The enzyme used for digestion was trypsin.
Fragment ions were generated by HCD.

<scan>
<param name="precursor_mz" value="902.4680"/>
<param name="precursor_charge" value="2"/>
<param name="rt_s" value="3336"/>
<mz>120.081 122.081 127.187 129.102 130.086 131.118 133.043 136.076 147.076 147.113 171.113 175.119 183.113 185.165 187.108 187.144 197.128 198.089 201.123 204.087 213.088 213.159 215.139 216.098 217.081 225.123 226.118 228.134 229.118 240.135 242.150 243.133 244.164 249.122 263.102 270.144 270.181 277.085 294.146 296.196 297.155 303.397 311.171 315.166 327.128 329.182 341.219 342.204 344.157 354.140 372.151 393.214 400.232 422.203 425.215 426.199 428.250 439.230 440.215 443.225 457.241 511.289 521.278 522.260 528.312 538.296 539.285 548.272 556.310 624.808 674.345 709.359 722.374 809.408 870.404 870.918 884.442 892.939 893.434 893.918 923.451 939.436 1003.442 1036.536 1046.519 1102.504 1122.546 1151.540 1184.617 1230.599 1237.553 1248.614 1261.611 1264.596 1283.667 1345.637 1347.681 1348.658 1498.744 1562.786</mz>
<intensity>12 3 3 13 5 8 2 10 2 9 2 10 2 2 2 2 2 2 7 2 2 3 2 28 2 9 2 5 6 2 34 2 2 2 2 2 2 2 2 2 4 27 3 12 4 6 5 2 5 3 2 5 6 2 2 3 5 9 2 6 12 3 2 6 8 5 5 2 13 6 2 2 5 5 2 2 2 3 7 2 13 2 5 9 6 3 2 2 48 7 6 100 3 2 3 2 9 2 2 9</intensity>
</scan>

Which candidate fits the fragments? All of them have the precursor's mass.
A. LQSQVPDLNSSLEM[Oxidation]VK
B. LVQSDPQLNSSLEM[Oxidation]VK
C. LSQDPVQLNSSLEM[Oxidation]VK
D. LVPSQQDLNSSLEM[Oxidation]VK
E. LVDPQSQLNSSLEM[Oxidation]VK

A
The counts of b and y ions that match are 16 for A, 10 for B, 9 for C, 9 for D and 8 for E.

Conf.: good
Peak assignments: [(147.113, "y1"), (393.214, "y3"), (522.260, "y4"), (722.374, "y6"), (809.408, "y7"), (923.451, "y8"), (1036.536, "y9"), (1248.614, "y11"), (624.808, "y11²⁺"), (1347.681, "y12"), (674.345, "y12²⁺"), (1562.786, "y14"), (242.150, "b2"), (329.182, "b3"), (457.241, "b4"), (556.310, "b5"), (129.102, "y1-H2O"), (130.086, "y1-NH3"), (1184.617, "y11-CH4SO"), (1230.599, "y11-H2O"), (225.123, "b2-NH3"), (311.171, "b3-H2O"), (439.230, "b4-H2O"), (440.215, "b4-NH3"), (538.296, "b5-H2O"), (539.285, "b5-NH3"), (528.312, "a5"), (183.113, "int(SL-H2O)"), (197.128, "int(VP)"), (198.089, "int(QS-H2O)"), (201.123, "int(SL)"), (213.088, "int(PD)"), (215.139, "int(LE-CO)"), (216.098, "int(QS)"), (228.134, "int(QV)"), (229.118, "int(DL)"), (243.133, "int(LE)"), (277.085, "int(EM[Oxidation])"), (297.155, "int(SQV-H2O)"), (315.166, "int(SQV)"), (344.157, "int(QSQ)"), (443.225, "int(QSQV)")]